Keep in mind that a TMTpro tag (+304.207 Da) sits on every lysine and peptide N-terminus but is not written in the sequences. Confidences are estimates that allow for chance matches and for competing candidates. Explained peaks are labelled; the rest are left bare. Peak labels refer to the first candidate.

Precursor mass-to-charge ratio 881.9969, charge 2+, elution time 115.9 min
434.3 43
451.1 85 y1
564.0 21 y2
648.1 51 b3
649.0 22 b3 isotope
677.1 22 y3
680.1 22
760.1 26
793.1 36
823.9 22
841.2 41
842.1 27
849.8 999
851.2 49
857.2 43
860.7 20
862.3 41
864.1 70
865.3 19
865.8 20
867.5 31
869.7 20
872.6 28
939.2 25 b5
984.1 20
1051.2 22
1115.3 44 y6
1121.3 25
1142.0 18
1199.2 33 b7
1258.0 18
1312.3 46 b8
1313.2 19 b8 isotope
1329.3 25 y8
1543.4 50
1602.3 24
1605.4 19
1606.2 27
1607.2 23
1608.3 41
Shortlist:
- EVDQYM[Oxidation]LIK (0.90)
Mods: oxidation on M6 | Calculated monoisotopic mass: 1761.9832 Da | Precursor error: -2.2 ppm | Backbone bonds with an ion: 6 of 8

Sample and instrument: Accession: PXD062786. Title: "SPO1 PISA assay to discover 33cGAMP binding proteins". Species sampled: Bacillus phage SPO1. The sample: material: phage-infected cell lysate; extract: soluble protein after heat treatment (PISA); multiplexed conditions: buffer control, 3′3′-cGAMP 200 µM, 3′3′-cGG 200 µM; heat gradient 48–58 °C. Proteolysis was carried out with trypsin. Spectra were recorded on Orbitrap Eclipse using CID fragmentation. Low-resolution MS/MS; allow 0.5 m/z on fragment masses.